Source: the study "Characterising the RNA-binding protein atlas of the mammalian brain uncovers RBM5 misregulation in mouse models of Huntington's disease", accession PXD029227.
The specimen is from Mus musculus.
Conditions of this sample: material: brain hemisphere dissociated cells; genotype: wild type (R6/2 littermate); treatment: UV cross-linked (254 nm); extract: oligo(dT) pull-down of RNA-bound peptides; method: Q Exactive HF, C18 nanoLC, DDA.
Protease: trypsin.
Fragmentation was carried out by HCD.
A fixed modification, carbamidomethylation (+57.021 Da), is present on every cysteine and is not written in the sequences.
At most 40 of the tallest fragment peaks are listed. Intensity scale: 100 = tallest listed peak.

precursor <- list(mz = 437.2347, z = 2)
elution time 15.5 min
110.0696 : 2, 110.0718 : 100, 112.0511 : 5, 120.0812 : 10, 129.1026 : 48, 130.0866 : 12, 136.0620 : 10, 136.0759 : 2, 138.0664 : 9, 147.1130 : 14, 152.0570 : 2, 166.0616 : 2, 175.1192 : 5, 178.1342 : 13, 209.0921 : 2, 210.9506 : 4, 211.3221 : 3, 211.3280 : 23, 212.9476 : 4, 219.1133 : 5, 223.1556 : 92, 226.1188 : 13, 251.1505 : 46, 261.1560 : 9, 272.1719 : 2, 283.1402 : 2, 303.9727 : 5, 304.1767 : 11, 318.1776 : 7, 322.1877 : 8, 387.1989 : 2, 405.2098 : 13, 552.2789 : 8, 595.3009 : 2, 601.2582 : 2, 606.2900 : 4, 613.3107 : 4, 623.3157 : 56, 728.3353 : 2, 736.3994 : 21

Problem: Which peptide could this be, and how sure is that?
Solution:
1. HIAFSGNK	very strong

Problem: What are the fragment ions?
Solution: imm(H) (110.0718) | imm(F) (120.0812) | y(1)-H2O+ (129.1026) | y(1)-NH3+ (130.0866) | y(1)+ (147.1130) | internal AF (219.1133) | a(2)+ (223.1556) | b(2)+ (251.1505) | y(2)+ (261.1560) | b(3)-H2O+ (304.1767) | y(3)+ (318.1776) | b(3)+ (322.1877) | y(4)-H2O+ (387.1989) | y(4)+ (405.2098) | y(5)+ (552.2789) | b(6)-H2O+ (595.3009) | y(6)-NH3+ (606.2900) | b(6)+ (613.3107) | y(6)+ (623.3157) | y(7)+ (736.3994)